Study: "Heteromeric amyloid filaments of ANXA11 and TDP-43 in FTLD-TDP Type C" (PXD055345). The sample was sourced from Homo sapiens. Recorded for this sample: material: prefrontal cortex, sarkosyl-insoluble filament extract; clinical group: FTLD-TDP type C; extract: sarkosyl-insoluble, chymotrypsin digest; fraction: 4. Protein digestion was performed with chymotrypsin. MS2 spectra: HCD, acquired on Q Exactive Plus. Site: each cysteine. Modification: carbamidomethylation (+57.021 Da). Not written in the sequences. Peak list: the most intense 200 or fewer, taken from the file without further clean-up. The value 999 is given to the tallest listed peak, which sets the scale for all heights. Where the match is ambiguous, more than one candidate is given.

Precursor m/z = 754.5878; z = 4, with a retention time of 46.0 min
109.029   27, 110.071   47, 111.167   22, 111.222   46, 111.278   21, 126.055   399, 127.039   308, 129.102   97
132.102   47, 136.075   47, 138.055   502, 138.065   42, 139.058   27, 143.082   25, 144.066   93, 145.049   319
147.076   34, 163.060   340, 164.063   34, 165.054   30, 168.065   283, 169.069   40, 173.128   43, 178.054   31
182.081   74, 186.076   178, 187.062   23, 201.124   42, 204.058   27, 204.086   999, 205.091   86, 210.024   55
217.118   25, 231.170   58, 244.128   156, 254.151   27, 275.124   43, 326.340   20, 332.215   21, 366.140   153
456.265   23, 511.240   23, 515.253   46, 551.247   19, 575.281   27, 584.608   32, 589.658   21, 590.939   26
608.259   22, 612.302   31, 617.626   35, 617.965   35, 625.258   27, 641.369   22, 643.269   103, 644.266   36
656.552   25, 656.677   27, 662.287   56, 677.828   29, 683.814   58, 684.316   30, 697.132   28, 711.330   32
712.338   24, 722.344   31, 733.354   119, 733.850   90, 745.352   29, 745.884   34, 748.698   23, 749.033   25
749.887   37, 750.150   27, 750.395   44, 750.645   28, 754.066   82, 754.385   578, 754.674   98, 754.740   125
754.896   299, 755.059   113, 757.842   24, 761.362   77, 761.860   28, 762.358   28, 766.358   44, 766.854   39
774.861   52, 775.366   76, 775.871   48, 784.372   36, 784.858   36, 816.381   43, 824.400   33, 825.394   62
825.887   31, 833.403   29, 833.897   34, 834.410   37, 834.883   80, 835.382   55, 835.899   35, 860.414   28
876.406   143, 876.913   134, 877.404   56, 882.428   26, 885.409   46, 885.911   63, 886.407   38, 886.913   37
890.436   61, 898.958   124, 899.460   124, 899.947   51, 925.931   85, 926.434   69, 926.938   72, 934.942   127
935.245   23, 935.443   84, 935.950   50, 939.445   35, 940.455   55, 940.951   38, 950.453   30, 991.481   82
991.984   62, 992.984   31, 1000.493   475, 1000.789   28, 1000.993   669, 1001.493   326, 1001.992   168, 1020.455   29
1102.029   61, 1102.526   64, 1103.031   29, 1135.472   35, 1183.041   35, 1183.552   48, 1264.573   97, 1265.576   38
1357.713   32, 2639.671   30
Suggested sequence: HHSGHSPPISSQN[+1216.4229]VTVL at M+2
Estimated probability: 90%
Organism: Homo sapiens; Precursor neutral mass: 3014.322 Da (M+2 peak); Stretches of unproven order: S3-S6, P7-I9, S10-N13
Assignments:
ion	m/z
y1	132.102
y2	231.170
b2	275.124
b2^2	138.065
b6	643.269
b9	950.453
b13^2	683.814
b14^2	733.354
b16^2	833.403
b6-H2O	625.258
b15-H2O^2	774.861
b15-NH3^2	775.366
b16-H2O^2	824.400
ox HexNAc fragment	138.055
ox HexNAc fragment	144.066
ox HexNAc-2H2O	168.065
ox HexNAc-H2O	186.076
ox HexNAc	204.086
ox HexHexNAc	366.140
Y0^2	898.958
Y1^2	1000.493
Y2^2	1102.029
Y3^2	1183.041
internal-IS-CO	173.128
internal-IS	201.124
H immonium	110.071
ox HexNAc fragment iso1	139.058
ox HexNAc-2H2O iso1	169.069
ox HexNAc iso1	205.091
b13^2 iso1	684.316
b14^2 iso1	733.850
b15-NH3^2 iso1	775.871
Y0^2 iso1	899.460
Y1^2 iso1	1000.993
Y1^2 iso2	1001.493
Y1^2 iso3	1001.992
Y2^2 iso1	1102.526
Y2^2 iso2	1103.031
Y3^2 iso1	1183.552